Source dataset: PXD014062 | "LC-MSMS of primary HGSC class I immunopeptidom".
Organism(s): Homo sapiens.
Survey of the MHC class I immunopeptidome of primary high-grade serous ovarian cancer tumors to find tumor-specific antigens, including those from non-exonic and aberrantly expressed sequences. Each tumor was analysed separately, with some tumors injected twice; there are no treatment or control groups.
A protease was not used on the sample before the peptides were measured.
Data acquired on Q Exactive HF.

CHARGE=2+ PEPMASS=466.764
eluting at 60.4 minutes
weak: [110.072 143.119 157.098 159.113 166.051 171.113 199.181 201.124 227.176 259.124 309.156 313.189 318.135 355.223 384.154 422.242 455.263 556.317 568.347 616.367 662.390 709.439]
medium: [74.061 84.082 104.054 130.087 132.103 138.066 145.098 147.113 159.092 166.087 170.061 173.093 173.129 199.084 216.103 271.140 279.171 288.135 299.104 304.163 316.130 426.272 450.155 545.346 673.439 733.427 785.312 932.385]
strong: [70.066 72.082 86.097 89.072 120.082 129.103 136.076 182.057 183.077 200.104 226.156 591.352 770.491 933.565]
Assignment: AQAAPKSLF 0.99
Modifications: none
Calculated monoisotopic mass: 931.5127 Da
Cleavages seen: 5 of 8
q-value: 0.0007
Taxon: Homo sapiens
Observed mass: 931.513 Da
Order taken from the database: A1-Q2, P5-S7
Annotation: y1 166.087 | y2 279.171 | y5 591.352 | y6 662.390 | y7 733.427 | b2 200.104 | b3 271.140 | y8-H2O^2 422.242 | b2-NH3 183.077 | PKS internal 313.189 | PKSL internal 426.272 | imm P 70.066 | imm K-NH3 84.082 | imm L/I 86.097 | imm F 120.082